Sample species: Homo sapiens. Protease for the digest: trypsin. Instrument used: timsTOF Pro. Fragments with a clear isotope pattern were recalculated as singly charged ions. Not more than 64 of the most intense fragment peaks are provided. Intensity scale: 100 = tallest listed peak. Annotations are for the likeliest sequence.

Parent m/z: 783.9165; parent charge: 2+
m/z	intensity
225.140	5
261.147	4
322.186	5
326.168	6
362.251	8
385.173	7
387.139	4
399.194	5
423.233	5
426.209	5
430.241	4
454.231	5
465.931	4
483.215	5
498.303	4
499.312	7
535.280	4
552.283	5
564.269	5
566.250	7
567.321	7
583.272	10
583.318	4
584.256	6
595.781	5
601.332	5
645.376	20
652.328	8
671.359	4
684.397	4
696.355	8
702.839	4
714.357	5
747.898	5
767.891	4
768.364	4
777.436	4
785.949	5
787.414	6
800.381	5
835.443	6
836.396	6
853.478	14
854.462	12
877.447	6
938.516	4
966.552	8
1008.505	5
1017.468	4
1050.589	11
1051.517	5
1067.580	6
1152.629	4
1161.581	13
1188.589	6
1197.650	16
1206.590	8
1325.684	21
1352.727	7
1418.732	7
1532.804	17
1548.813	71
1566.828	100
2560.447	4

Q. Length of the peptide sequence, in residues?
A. Number of residues: 13.

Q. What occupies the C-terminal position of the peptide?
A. K (lysine).

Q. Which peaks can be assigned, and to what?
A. 498.303 [y4] | 645.376 [y5] | 853.478 [y7] | 966.552 [y8] | 1067.580 [y9] | 1325.684 [y11] | 714.357 [b6] | 535.280 [b9 2+] | 1206.590 [b10] | 835.443 [y7-H2O] | 1050.589 [y9-NH3] | 483.215 [b4-NH3] | 583.272 [b5-H2O] | 584.256 [b5-NH3] | 696.355 [b6-H2O] | 768.364 [b7-NH3] | 1051.517 [b9-H2O] | 1188.589 [b10-H2O] | 1566.828 [prec] | 322.186 [int. LAH] | 423.233 [int. TLAH]

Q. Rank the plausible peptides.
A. QIEETLAHFHLTK (confidence 99%)

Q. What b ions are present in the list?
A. b6, b9 and b10.